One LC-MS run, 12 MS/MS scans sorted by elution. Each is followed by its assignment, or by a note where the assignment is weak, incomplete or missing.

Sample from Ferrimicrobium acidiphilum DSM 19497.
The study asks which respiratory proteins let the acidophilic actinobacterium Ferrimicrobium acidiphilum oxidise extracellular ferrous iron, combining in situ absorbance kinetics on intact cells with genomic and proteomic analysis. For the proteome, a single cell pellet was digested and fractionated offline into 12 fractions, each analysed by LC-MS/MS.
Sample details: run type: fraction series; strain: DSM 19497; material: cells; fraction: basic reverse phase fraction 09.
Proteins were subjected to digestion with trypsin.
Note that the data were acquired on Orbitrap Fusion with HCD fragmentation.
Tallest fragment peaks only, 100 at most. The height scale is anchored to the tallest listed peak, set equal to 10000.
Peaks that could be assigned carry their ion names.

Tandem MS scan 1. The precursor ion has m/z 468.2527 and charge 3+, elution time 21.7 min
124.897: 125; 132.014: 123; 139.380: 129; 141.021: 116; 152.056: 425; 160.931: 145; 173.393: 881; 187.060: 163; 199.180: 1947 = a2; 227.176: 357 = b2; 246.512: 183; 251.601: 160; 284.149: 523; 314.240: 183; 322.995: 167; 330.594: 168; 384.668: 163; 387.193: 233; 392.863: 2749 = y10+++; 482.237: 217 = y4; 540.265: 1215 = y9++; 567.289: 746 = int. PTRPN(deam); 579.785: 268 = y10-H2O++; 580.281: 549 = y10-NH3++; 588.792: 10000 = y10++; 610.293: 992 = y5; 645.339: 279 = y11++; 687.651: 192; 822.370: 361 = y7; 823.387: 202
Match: LLPTRPN(deam)QSGYR [fairly confident] / LLPTRPNQ(deam)SGYR [doubtful]
These differ only in where the modification sits.
Chemical formula: C61H99N19O19
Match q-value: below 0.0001
From protein: Baseplate J-like protein (FEAC_09190, A0A0D8FY67)
Residues whose order the peaks leave open: T4-R5, P6-N7, S9-R12

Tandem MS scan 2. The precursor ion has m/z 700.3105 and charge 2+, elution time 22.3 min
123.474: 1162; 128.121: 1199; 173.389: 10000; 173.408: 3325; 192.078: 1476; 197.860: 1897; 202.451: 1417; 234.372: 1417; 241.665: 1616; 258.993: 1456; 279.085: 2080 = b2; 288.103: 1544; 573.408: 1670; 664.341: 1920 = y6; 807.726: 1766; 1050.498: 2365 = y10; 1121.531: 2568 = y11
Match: MM(ox)ANSNAASISMR [tentative] / M(ox)MANSNAASISMR [tentative]
These differ only in where the modification sits.
From protein: 3-oxoacyl-[acyl-carrier-protein] synthase 2 (fabF2, A0A0D8FRM2)

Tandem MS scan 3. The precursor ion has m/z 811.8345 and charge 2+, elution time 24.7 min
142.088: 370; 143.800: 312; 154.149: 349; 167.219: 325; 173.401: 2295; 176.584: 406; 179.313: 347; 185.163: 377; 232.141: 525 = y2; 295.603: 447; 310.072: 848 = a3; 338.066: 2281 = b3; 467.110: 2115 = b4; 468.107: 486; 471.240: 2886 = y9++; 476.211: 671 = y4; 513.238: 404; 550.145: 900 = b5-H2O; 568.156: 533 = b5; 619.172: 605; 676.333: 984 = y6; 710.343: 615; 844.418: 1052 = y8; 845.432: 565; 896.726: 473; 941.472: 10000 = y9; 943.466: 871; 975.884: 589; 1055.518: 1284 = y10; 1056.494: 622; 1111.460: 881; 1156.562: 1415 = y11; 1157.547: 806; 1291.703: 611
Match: C(triox)DAETNPPASIDEGR [fairly confident]
Chemical formula: C62H99N19O30S
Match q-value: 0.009
From protein: Phage tail sheath protein (FEAC_28460, A0A0D8FR14)
Residues whose order the peaks leave open: C1-A3, P8-A9, S10-I11, D12-E13, G14-R15

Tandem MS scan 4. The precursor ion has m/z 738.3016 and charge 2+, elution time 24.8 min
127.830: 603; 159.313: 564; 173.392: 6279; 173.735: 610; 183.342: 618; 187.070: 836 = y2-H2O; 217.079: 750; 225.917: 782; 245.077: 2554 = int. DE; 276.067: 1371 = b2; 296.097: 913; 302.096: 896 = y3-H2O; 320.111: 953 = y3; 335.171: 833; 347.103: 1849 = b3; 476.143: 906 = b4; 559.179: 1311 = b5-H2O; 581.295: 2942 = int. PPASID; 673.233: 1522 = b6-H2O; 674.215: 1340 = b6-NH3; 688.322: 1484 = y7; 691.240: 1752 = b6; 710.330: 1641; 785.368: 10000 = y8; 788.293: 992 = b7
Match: C(cam)DAETNPPASIDEG [fairly confident]
Chemical formula: C58H90N16O27S
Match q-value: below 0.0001
From protein: Phage tail sheath protein (FEAC_28460, A0A0D8FR14)
Cleavage: one end was not made by the enzyme
Residues whose order the peaks leave open: C1-D2, T5-N6, P8-I11, D12-G14

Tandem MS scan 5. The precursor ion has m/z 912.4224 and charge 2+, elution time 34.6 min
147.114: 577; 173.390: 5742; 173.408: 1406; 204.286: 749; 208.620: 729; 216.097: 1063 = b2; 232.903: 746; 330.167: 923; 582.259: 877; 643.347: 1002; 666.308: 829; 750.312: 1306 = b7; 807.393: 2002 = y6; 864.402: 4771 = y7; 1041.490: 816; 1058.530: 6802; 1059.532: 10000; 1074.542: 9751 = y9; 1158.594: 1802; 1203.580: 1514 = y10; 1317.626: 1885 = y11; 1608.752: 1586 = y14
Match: SQSGFNEPIGP(ox)GFWER [doubtful] / SQSGFNEPIGPGFW(ox)ER [doubtful]
These differ only in where the modification sits.

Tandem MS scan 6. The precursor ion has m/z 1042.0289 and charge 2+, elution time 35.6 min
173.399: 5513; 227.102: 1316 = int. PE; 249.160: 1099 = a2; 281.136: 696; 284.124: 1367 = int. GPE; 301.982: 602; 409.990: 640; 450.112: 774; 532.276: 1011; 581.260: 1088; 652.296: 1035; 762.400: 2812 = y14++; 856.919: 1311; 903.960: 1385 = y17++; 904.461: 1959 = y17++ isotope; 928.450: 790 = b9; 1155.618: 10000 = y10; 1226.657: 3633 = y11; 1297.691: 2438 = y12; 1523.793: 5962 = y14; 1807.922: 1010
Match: YIGPEPEAAPLEQQGLGWK [fairly confident]
Chemical formula: C96H143N23O29
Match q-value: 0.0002
From protein: Catalase-peroxidase (katG, A0A0D8FQQ1)
Cleavage: one end was not made by the enzyme
Residues whose order the peaks leave open: Y1-I2, G3-E5, P6-E7, P10-K19

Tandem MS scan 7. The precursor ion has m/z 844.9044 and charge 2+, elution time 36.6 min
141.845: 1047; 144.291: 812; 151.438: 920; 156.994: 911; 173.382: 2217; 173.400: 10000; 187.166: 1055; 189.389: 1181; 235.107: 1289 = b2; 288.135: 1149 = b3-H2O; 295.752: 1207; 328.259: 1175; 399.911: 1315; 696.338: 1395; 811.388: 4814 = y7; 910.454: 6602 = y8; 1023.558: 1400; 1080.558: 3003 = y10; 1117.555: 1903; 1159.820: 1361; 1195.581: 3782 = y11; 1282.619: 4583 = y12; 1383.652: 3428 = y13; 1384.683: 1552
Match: FSATSDGLVDSSDLFK [fairly confident]
Chemical formula: C74H113N17O28
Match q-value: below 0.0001
From protein: Uncharacterized protein (FEAC_03810, A0A0D8FXK9)
Cleavage: one end was not made by the enzyme
Residues whose order the peaks leave open: F1-S2, G7-L8, D10-K16

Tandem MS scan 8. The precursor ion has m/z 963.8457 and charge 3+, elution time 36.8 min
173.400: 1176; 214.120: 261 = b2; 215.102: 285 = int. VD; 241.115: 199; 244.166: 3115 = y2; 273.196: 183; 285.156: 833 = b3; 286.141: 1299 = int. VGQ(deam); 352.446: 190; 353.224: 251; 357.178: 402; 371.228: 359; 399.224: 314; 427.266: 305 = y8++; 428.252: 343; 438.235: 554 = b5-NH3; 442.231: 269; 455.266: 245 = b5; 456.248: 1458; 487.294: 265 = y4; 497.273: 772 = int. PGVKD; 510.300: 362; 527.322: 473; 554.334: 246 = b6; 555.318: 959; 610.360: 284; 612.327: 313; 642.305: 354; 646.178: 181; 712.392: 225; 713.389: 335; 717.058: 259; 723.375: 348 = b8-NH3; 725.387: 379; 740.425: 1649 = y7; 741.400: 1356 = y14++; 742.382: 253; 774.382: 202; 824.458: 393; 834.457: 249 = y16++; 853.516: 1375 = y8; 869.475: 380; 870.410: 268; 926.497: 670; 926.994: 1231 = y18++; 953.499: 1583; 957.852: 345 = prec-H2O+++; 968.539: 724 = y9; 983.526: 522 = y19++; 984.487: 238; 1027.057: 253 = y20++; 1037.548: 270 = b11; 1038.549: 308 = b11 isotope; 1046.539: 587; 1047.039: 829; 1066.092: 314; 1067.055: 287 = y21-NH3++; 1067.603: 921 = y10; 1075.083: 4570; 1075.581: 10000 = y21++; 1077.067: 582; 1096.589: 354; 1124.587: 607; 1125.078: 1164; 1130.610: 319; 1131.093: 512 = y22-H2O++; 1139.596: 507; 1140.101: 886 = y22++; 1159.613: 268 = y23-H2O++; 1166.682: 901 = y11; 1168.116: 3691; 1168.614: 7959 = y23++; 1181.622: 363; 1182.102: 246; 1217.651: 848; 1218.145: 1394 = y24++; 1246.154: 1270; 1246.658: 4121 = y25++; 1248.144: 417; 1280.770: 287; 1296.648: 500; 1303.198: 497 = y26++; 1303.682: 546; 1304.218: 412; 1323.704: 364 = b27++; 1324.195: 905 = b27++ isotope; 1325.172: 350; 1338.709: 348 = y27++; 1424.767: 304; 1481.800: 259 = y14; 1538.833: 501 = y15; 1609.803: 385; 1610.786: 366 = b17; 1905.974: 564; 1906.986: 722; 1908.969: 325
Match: VNALGVGQ(deam)PSIGQQ(deam)GSDIVVDLPGVKDPK [tentative] / VN(deam)ALGVGQPSIGQQ(deam)GSDIVVDLPGVKDPK [doubtful] / VNALGVGQ(deam)PSIGQ(deam)QGSDIVVDLPGVKDPK [doubtful] / VN(deam)ALGVGQPSIGQ(deam)QGSDIVVDLPGVKDPK [doubtful]
These differ only in where the modification sits.
From protein: Protein translocase subunit SecD (secD, A0A0D8FXC6)

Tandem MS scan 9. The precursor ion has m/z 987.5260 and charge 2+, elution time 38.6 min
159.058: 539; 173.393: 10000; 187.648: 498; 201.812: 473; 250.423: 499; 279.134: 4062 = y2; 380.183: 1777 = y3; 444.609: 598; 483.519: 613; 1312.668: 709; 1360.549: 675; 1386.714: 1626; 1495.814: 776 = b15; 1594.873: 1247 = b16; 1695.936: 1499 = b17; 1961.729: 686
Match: LIKDAEEVGADGILAVTPY [tentative]

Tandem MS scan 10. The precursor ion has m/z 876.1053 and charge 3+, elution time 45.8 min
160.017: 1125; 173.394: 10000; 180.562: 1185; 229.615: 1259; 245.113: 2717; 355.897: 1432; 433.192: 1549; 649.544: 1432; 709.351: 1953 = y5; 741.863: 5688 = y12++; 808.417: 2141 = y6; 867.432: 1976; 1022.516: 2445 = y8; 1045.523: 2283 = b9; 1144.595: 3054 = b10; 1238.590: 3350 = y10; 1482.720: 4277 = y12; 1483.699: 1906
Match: ELM(ox)GEKLDIVPFSEDVVEYLER [fairly confident]
Chemical formula: C117H184N26O40S
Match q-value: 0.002
From protein: Transcription termination/antitermination protein NusA (nusA, A0A0D8FWS4)
Cleavage: one end was not made by the enzyme
Residues whose order the peaks leave open: E1-I9, P11-F12, S13-E14, D15-V16, E18-R22

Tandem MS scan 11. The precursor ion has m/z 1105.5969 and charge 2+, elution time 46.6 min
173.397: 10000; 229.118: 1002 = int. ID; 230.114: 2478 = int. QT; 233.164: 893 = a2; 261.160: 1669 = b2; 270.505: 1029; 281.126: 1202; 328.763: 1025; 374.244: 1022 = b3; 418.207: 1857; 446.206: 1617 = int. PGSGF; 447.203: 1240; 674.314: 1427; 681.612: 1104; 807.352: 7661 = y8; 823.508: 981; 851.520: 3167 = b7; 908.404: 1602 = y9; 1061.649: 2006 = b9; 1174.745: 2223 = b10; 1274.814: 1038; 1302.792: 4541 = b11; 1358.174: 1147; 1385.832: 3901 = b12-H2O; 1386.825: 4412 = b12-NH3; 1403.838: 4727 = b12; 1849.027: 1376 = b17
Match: FLLLLNHPILQTPGSGFIDD [fairly confident]
Chemical formula: C104H160N24O29
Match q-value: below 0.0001
From protein: Ubiquinone/menaquinone biosynthesis C-methyltransferase UbiE (ubiE2, A0A0D8FUA6)
Cleavage: one end was not made by the enzyme
Residues whose order the peaks leave open: F1-L2, L4-H7, P8-I9, P13-F17, I18-D20

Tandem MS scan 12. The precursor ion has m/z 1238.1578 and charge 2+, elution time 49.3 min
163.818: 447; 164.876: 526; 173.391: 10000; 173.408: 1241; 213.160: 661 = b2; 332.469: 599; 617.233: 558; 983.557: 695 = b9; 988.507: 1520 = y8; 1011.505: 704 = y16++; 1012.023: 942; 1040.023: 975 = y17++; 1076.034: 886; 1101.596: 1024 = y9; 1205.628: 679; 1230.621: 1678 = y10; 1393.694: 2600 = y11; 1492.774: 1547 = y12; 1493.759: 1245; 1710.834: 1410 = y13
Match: LVIAGPTLW(diox)VYEINNALLQC(cam)R [tentative]